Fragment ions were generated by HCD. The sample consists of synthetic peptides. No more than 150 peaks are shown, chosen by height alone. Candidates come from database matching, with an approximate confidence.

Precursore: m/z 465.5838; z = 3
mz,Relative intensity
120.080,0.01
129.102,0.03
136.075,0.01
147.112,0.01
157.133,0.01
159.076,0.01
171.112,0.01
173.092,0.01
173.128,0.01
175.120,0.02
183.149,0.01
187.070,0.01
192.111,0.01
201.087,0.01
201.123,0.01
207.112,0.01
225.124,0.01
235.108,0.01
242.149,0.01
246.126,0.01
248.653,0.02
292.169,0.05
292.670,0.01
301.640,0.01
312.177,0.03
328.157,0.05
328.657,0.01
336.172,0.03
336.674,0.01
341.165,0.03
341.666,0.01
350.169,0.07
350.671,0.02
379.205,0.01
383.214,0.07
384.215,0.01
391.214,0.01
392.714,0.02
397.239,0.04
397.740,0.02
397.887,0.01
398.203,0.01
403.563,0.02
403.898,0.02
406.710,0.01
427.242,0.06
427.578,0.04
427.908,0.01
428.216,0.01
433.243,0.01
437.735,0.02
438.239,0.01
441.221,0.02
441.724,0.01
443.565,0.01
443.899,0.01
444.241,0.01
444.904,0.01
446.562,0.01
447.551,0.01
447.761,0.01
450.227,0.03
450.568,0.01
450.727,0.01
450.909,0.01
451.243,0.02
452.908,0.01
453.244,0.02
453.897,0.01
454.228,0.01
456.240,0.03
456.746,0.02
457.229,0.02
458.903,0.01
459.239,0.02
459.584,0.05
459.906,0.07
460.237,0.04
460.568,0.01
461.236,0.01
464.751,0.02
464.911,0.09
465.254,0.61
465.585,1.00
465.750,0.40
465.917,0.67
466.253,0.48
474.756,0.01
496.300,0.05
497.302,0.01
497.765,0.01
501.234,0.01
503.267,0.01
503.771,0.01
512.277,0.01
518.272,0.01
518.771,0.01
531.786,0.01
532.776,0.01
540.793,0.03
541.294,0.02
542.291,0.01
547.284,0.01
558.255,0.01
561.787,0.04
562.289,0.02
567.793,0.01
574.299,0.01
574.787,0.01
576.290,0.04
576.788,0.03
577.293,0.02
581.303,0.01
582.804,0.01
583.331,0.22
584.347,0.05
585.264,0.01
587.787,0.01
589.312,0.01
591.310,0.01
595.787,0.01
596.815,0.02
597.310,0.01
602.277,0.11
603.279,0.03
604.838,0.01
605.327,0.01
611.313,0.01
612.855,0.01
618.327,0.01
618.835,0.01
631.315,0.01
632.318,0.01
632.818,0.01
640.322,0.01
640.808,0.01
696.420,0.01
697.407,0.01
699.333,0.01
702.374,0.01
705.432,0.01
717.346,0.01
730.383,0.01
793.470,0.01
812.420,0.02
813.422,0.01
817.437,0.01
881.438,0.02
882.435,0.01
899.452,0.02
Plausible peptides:
1. DAKGETPISIAHR (prob. 0.99)
PTMs: none; Molecular formula: C59H99N19O20; Calculated mass: 1393.7314 Da; Error: -1.3 ppm; Share of listed intensity explained: 63%; Backbone bonds with an ion: 12 of 12
Assignments:
- a_2, 159.076
- internal-IS-28, 173.128
- y_1, 175.120
- b_2, 187.070
- y_3^2+, 192.111
- internal-IS, 201.123
- y_4^2+, 248.653
- y_5^2+, 292.169
- y_5^2+ iso1, 292.670
- b_6^2+, 301.640
- y_2, 312.177
- b_7-18^2+, 341.165
- b_7-18^2+ iso1, 341.666
- b_7^2+, 350.169
- b_7^2+ iso1, 350.671
- y_3, 383.214
- y_3 iso1, 384.215
- y_7^2+, 397.239
- y_7^2+ iso1, 397.740
- b_8-17^2+, 398.203
- y_11^3+, 403.563
- y_11^3+ iso1, 403.898
- b_8^2+, 406.710
- y_12^3+, 427.242
- y_12^3+ iso1, 427.578
- y_12^3+ iso2, 427.908
- b_9-18^2+, 441.221
- b_9-18^2+ iso1, 441.724
- y_8^2+, 447.761
- b_9^2+, 450.227
- b_9^2+ iso1, 450.727
- precursor-18^3+, 459.584
- precursor-17^3+, 459.906
- precursor-17^3+ iso1, 460.237
- precursor-17^3+ iso2, 460.568
- precursor^3+, 465.585
- precursor^3+ iso1, 465.917
- precursor^3+ iso2, 466.253
- y_4, 496.300
- y_4 iso1, 497.302
- b_10-18^2+, 497.765
- b_5, 501.234
- y_9-17^2+, 503.771
- y_9^2+, 512.277
- y_10-18^2+, 531.786
- y_10^2+, 540.793
- y_10^2+ iso1, 541.294
- y_5, 583.331
- b_6, 602.277
- b_6 iso1, 603.279
- y_11^2+, 604.838
- y_6, 696.420
- b_7, 699.333
- y_7, 793.470
- b_8, 812.420
- b_8 iso1, 813.422
- b_9-18, 881.438
- b_9-18 iso1, 882.435
- b_9, 899.452